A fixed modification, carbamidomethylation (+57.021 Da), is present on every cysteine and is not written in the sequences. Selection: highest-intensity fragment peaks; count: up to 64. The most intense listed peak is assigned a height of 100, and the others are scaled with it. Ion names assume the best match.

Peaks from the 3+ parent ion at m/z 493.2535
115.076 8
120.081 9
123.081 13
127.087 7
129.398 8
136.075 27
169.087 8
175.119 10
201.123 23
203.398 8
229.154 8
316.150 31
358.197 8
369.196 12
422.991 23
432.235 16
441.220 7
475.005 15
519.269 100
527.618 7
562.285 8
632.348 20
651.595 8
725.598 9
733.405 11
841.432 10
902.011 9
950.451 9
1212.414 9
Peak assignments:
175.119 y1
201.123 b2
316.150 b3
358.197 y6-18^2
432.235 y3
519.269 y4
632.348 y5
733.405 y6
950.451 y8
Peptide call: LSDLVGCTLSAWR 99%
Molecular formula: C64H104N18O20S; Calculated mass: 1476.7395 Da; Error: -0.6 ppm; Explained intensity: 52%; Bond coverage: 8 of 12; Source protein: NAD-specific glutamate dehydrogenase (gdhB, Q9HZE0); Protein positions: 53-65; Precursor neutral mass: 1476.739 Da

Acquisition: Organism(s): Pseudomonas aeruginosa BWHPSA046. Experimental condition: strain: PAO1; material: total cell lysate; extract: streptavidin enrichment of desthiobiotin-clicked proteins. Cleavage enzyme: trypsin. These spectra were measured on Q Exactive Plus. Multiply charged fragments may be listed at their singly charged m/z, since the data were charge-deconvoluted.